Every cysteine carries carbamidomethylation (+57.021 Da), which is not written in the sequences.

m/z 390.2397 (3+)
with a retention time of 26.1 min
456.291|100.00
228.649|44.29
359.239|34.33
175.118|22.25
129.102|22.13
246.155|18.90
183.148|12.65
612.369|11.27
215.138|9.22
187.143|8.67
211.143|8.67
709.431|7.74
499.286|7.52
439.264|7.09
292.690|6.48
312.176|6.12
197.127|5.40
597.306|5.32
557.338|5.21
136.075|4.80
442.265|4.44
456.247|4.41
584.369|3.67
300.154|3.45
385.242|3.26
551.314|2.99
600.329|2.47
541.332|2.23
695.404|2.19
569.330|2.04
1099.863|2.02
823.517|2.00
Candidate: AKELGLTPLAR - 0.99
PTMs: none
Monoisotopic mass: 1167.6976 Da
Precursor error: -0.2 ppm
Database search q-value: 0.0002
From protein: Beta-ketoadipyl CoA thiolase (MSMEG_5273, A0R2Y1)
Position in protein: 276-286
Ions assigned:
456.291|100.00 y4
228.649|44.29 y4(2+)
359.239|34.33 y3
175.118|22.25 y1
129.102|22.13 none
246.155|18.90 y2
183.148|12.65 internal PL-28
612.369|11.27 b6
215.138|9.22 internal LT
187.143|8.67 internal LT-28
211.143|8.67 internal PL
709.431|7.74 y7-18
499.286|7.52 b5
439.264|7.09 y4-17
292.690|6.48 none
312.176|6.12 none
197.127|5.40 internal LT-18
597.306|5.32 none
557.338|5.21 y5
136.075|4.80 none
442.265|4.44 b4
456.247|4.41 none
584.369|3.67 none
300.154|3.45 internal ELG
385.242|3.26 internal LGLT
551.314|2.99 none
600.329|2.47 none
541.332|2.23 none
695.404|2.19 b7-18
569.330|2.04 none
1099.863|2.02 none
823.517|2.00 none

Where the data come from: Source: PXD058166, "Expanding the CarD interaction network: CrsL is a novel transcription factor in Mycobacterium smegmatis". Source species: Mycolicibacterium smegmatis. Experimental condition: material: cells; genotype: wild type (untagged); time: stationary phase (24 h); medium: Middlebrook 7H9 with 0.2% glycerol and 0.05% Tween 80; extract: anti-FLAG immunoprecipitation eluate. Proteolytic enzyme: trypsin. Recorded with HCD fragmentation (instrument: Orbitrap Fusion Lumos).